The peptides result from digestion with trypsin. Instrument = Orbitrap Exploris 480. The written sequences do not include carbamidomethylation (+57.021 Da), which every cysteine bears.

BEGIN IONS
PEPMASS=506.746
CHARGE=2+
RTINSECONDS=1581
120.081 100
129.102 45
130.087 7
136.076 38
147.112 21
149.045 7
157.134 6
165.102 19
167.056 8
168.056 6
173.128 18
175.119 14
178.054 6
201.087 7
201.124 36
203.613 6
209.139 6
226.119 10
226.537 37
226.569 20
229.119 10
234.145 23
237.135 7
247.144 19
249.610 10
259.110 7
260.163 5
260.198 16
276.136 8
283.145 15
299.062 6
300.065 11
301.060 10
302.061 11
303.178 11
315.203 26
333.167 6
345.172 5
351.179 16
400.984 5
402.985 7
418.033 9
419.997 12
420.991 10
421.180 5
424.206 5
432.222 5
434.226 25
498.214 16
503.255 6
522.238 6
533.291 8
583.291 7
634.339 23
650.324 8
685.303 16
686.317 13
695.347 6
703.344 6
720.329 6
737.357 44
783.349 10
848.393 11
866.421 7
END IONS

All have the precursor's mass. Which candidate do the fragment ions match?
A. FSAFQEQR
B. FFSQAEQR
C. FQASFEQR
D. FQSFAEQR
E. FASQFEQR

The peptide is FQSFAEQR (D).

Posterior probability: 0.99
Fragment ions: 175.119 [y1], 303.178 [y2], 432.222 [y3], 503.255 [y4], 650.324 [y5], 737.357 [y6], 276.136 [b2], 720.329 [y6-17], 848.393 [y7-17], 424.206 [y7-18^2], 259.110 [b2-17], 120.081 [Imm-F]
Probable second peptide in the scan: HVNM[Oxidation]LDGVTVAESK, charge 3, m/z 505.92; its peaks: 147.112 [y1], 234.145 [y2], 237.135 [b2], 351.179 [b3], 434.226 [y4], 498.214 [b4], 533.291 [y5], 634.339 [y6], 783.349 [b7]